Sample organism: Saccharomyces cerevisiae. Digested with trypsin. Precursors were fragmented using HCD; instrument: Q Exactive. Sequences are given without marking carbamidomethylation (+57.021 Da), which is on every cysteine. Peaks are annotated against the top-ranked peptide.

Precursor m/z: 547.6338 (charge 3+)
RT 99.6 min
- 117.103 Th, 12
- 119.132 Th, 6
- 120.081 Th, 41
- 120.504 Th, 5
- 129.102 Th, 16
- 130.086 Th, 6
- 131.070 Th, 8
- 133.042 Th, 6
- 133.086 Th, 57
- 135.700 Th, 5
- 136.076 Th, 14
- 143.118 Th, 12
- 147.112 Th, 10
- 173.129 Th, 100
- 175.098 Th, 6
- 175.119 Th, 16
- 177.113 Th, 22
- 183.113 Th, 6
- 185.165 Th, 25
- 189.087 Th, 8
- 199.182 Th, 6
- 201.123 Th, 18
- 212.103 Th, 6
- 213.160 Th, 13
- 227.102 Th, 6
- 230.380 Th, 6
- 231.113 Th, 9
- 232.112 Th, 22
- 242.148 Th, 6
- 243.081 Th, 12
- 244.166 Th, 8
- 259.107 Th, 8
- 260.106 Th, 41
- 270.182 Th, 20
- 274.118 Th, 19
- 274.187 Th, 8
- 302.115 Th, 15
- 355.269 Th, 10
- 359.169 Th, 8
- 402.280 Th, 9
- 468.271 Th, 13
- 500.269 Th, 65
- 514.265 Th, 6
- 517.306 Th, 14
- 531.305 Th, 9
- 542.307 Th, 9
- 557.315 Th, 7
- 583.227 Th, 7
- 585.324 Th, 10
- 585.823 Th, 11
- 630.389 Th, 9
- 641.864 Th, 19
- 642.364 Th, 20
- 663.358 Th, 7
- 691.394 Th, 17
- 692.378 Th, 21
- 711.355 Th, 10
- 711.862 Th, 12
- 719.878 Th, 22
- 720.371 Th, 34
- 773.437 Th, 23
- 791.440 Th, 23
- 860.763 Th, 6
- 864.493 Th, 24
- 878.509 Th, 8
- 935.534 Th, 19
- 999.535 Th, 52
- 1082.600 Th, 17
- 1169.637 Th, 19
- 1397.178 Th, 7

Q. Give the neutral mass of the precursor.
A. Mass (neutral) 1639.880 Da, computed as (m/z − 1.00728) × 3.

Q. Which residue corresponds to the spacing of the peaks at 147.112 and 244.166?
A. The distance between the peaks is 97.054, which fits the residue mass of proline (P), 97.053.

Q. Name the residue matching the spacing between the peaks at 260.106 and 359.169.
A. The residue matching the gap of 99.063 is valine (V), residue mass 99.068.

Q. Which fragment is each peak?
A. 147.112 is y1, 244.166 is y2, 531.305 is y4, 773.437 is y6, 999.535 is y8, 500.269 is y8++, 1169.637 is y10, 585.324 is y10++, 641.864 is y11++, 691.394 is y12++, 260.106 is b2, 359.169 is b3, 642.364 is b6, 129.102 is y1-H2O, 130.086 is y1-NH3, 232.112 is a2, 270.182 is internal VLG, 133.042 is immonium C(cam), 585.823 is y10++ iso1

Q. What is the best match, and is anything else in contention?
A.
1. VCVLGLPEELMRPK 99%
Further peaks fit a co-eluting peptide: SLNNQFASFIDKVR, charge 3, m/z 546.96; its peaks: 175.119 is y1, 201.123 is b2, 274.187 is y2, 402.280 is y3, 864.493 is y7, 935.534 is y8, 1082.600 is y9